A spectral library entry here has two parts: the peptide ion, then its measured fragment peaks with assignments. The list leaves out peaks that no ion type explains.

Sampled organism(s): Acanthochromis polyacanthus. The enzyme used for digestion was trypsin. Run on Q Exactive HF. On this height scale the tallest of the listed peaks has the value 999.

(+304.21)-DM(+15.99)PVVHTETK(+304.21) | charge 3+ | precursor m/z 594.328
110.071(999) (immonium H)
305.209(215) (intact tag)
420.236(296) (b1)
451.317(193) (y1)
503.275(165) (b2-CH4SO)
552.363(148) (y2)
567.270(259) (b2)
681.402(108) (y3)
763.396(66) (b4)
782.450(207) (y4)
798.467(144) (b5-CH4SO)
862.464(81) (b5)
919.510(109) (y5)
Match confidence: 99%

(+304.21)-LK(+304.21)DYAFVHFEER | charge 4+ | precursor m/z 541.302
102.055(78) (immonium E)
110.071(999) (immonium H)
136.076(347) (immonium Y)
158.092(63) (y1-NH3)
175.119(388) (y1)
305.209(300) (intact tag)
418.294(191) (b1)
433.203(56) (y3)
483.314(107) (b3++)
564.843(44) (b4++)
580.271(216) (y4)
600.363(65) (b5++)
717.329(207) (y5)
816.394(57) (y6)
963.466(50) (y7)
Match confidence: 99%

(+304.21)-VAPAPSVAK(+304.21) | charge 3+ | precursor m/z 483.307
266.148(132) (PAP internal)
284.161(87) (PSV internal)
305.210(240) (intact tag)
376.284(95) (a1)
404.278(645) (b1)
447.323(57) (a2)
451.316(518) (y1)
475.315(999) (b2)
522.353(621) (y2)
572.369(80) (b3)
615.414(166) (a4)
621.420(111) (y3)
643.408(484) (b4)
708.452(126) (y4)
805.500(80) (y5)
809.482(128) (b6-H2O)
827.485(33) (b6)
Match confidence: 99%

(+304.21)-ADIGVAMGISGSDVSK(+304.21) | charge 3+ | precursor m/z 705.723
104.053(526) (immonium M)
143.118(223) (IG-CO internal)
145.061(148) (SG internal)
161.075(33) (MG-CO internal)
171.113(92) (IG internal)
175.089(38) (AM-CO internal)
187.108(41) (VS internal)
189.069(93) (MG internal)
201.124(88) (IS internal)
203.066(30) (SD internal)
203.085(107) (AM internal)
232.093(48) (SGS internal)
240.135(27) (GIS-H2O internal)
258.145(127) (GIS internal)
302.153(36) (VAM internal)
305.209(173) (intact tag)
347.119(213) (SGSD internal)
376.248(194) (b1)
451.316(463) (y1)
491.273(398) (b2)
538.348(999) (y2)
604.361(154) (b3)
637.418(257) (y3)
661.381(691) (b4)
732.451(132) (a5)
752.446(131) (y4)
760.448(658) (b5)
831.486(783) (b6)
839.471(109) (y5)
896.495(323) (y6)
962.523(208) (b7)
965.521(42) (y7-H2O)
983.528(299) (y7)
1019.547(707) (b8)
1132.625(44) (b9)
1153.633(34) (y9)
Match confidence: 99%